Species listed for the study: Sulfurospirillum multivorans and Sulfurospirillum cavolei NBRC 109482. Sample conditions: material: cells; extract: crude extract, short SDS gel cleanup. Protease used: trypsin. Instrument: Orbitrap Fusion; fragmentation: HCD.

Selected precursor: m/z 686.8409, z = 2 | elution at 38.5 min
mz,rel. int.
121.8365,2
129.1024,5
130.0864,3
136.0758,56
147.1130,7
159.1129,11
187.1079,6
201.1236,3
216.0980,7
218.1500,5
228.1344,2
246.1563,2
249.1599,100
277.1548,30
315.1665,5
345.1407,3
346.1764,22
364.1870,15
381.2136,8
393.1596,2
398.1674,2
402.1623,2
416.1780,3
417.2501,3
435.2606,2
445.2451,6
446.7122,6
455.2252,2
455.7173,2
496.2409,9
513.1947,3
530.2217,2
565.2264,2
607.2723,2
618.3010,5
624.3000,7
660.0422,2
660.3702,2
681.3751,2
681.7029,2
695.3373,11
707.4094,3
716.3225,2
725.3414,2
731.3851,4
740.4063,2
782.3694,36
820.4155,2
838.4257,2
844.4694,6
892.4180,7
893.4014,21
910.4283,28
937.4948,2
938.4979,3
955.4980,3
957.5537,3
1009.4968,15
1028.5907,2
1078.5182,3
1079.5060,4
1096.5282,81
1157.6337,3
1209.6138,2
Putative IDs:
#1 YISVQSAQDYAK - 0.99
Theoretical neutral mass: 1371.6670 Da; Error: +0.1 ppm; Bonds covered: 11 of 11; Precursor neutral mass: 1371.667 Da; Order taken from the database: none
Fragment annotation:
- a2, 249.1599
- y10, 1096.5282
- imm Y, 136.0758
- y7, 782.3694
- b2, 277.1548
- y8, 910.4283
- b3-H2O, 346.1764
- y8-NH3, 893.4014
- b3, 364.1870
- y9, 1009.4968
- y6, 695.3373
- int(SV-CO), 159.1129
- y4, 496.2409
- y3, 381.2136
- int(QS), 216.0980
- y5, 624.3000
- y1, 147.1130
- y8-H2O, 892.4180
- int(SV), 187.1079
- y8-H2O^2, 446.7122
- b4-H2O, 445.2451
- int(SVQ), 315.1665
- y1-H2O, 129.1024
- y2, 218.1500
- y10-NH3, 1079.5060
- y10-H2O, 1078.5182
- y2-NH3, 201.1236
- y1-NH3, 130.0864
- y5-NH3, 607.2723
- int(VQ), 228.1344
- y11, 1209.6138
- int(SAQD), 402.1623
- y8^2, 455.7173
Likely also present: MALHNASLVYSQTNAHAVK [z=3] - b7 725.3414, y7 740.4063, b8 838.4257, b9 937.4948, y9 955.4980